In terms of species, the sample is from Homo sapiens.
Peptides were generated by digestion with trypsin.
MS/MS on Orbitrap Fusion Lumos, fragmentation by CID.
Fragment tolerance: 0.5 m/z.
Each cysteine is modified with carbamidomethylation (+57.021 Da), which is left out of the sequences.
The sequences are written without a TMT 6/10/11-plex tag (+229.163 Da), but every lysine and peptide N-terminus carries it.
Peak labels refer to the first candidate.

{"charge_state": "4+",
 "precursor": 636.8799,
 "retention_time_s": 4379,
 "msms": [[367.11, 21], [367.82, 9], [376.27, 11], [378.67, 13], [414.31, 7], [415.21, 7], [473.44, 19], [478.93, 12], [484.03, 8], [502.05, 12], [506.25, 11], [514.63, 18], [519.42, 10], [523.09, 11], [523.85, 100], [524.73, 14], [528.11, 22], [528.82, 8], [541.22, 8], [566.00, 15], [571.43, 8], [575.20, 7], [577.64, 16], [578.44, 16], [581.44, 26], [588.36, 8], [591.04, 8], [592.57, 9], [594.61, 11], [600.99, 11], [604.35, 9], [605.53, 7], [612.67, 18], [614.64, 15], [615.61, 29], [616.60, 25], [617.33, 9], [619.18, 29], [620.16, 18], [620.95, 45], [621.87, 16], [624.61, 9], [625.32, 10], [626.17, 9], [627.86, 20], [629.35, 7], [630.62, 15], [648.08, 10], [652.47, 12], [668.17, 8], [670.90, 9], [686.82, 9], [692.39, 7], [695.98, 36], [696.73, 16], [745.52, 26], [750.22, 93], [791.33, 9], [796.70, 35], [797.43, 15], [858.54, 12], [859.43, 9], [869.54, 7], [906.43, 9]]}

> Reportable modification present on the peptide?
The answer is no.

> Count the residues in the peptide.
It has 17 residues.

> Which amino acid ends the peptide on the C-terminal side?
K (lysine).

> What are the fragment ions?
376.27 y1, 478.93 b6++, 523.85 y5++, 652.47 y8++, 692.39 b11++, 695.98 y9++, 745.52 y10++, 750.22 b12++, 869.54 b5, 906.43 b15++

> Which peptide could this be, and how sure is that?
RLQEISVVSAADTPDKK
Confidence: confident, 99%

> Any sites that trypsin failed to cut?
Yes; the enzyme missed 2, after R1 and K16.

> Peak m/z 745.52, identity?
m/z 745.52 is identified as y10++, representing the last 10 residues (VSAADTPDKK), charge 2+.

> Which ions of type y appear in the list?
y1, y5, y8, y9 and y10.